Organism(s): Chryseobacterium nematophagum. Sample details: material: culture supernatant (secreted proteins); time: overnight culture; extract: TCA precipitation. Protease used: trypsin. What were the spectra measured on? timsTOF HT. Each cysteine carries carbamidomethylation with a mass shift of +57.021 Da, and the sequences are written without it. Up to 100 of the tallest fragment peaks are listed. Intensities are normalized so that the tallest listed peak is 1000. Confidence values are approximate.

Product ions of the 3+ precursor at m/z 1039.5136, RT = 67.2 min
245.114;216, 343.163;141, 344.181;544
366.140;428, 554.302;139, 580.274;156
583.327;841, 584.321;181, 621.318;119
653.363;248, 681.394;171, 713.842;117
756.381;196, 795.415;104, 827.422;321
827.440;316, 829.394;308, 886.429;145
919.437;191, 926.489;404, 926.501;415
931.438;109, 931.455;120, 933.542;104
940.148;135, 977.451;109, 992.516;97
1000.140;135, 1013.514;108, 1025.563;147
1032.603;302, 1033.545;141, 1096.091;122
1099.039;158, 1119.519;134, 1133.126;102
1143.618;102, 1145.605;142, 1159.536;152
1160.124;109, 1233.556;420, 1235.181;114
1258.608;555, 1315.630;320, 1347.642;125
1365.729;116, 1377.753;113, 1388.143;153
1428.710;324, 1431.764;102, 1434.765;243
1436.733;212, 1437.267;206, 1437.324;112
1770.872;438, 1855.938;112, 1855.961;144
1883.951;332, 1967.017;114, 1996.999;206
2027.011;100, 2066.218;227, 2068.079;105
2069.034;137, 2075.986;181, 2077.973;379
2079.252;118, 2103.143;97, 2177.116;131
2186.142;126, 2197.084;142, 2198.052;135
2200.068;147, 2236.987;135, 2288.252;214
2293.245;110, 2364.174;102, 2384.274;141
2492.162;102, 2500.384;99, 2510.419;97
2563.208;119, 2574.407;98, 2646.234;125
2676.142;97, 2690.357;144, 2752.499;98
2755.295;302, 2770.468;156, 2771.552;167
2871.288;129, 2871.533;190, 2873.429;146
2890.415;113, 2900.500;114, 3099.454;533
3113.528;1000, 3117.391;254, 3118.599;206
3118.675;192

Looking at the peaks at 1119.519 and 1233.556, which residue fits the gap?
Gap of 114.037 observed, consistent with residue mass 114.043 for asparagine (N).

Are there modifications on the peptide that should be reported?
No.

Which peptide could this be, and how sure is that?
AMTERDNIEVVGINDLINAEYMAYMLK
Confidence in the match: 99%

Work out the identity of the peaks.
554.302 = y4, 756.381 = y6, 919.437 = y7, 1119.519 = y9, 1233.556 = y10, 931.438 = b8, 1159.536 = b10, 580.274 = b10^2, 1258.608 = b11, 1315.630 = b12, 1428.710 = b13, 829.394 = b15^2, 1770.872 = b16, 1883.951 = b17, 2069.034 = b19, 2198.052 = b20, 2492.162 = b22, 2563.208 = b23, 1855.961 = a17, 343.163 = internal DNI

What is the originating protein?
Glyceraldehyde-3-phosphate dehydrogenase (gap, A0A3M7L5I1), residues 21 to 47.

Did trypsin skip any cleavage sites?
Missed sites: 1, after R5.

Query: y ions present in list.
y4, y6, y7, y9 and y10.